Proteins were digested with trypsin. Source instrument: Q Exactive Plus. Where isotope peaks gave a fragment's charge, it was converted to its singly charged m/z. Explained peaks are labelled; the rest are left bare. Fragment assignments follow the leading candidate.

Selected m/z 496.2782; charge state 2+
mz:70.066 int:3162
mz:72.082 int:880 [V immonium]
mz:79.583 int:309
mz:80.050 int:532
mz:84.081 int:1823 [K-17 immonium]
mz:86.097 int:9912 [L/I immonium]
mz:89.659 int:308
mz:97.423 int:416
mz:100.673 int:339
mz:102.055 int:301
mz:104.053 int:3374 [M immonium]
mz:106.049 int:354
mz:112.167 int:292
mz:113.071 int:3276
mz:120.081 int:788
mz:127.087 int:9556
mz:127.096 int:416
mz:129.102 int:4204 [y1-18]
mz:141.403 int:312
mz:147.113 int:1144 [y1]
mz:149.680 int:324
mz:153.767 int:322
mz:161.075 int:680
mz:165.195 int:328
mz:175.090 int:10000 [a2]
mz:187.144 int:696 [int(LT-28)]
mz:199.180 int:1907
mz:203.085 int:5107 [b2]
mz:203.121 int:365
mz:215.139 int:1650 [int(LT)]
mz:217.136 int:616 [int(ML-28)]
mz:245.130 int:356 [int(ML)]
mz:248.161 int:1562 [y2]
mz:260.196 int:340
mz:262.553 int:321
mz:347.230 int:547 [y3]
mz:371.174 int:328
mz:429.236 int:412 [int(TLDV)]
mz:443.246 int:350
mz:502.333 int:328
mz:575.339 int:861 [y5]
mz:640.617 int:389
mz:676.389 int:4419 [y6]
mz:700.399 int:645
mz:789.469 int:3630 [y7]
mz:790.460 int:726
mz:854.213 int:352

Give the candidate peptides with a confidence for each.
* AMLTLDVTK, firm

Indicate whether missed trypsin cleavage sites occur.
None present.